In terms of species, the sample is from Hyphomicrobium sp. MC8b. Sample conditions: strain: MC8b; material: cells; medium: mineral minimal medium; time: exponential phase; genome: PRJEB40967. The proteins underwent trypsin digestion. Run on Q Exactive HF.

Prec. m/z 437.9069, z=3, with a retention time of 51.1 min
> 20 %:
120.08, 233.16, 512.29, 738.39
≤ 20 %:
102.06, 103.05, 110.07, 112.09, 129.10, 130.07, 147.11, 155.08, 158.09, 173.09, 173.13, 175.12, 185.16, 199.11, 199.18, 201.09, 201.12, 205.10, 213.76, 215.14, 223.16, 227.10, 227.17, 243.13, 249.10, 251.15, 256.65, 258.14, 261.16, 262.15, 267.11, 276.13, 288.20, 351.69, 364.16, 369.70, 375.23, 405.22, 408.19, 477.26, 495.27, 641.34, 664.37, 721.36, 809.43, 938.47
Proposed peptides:
#1 FLLEAPEHLSR - very high, 99%
Calculated mass: 1310.6983 Da
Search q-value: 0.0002
Source protein: Riboflavin synthase (SAMN04488557_1925, A0A1I7NF82)
Protein positions: 120-130
Order not fixed by the main ion series: F1-L2
Ion assignments: 175.12 y1 | 262.15 y2 | 375.23 y3 | 512.29 y4 | 256.65 y4++ | 641.34 y5 | 738.39 y6 | 369.70 y6++ | 809.43 y7 | 405.22 y7++ | 938.47 y8 | 261.16 b2 | 158.09 y1-NH3 | 495.27 y4-NH3 | 721.36 y6-NH3 | 233.16 a2 | 173.09 internal-EA-CO | 173.13 internal-LS-CO | 199.11 internal-PE-CO | 199.18 internal-LL-CO | 201.09 internal-EA | 201.12 internal-LS | 215.14 internal-LE-CO | 223.16 internal-HL-CO | 227.10 internal-PE | 227.17 internal-LL | 243.13 internal-LE | 249.10 internal-EH-H2O | 251.15 internal-HL | 267.11 internal-EH | 364.16 internal-PEH | 102.06 Imm-E | 110.07 Imm-H | 112.09 Imm-R-NH3 | 120.08 Imm-F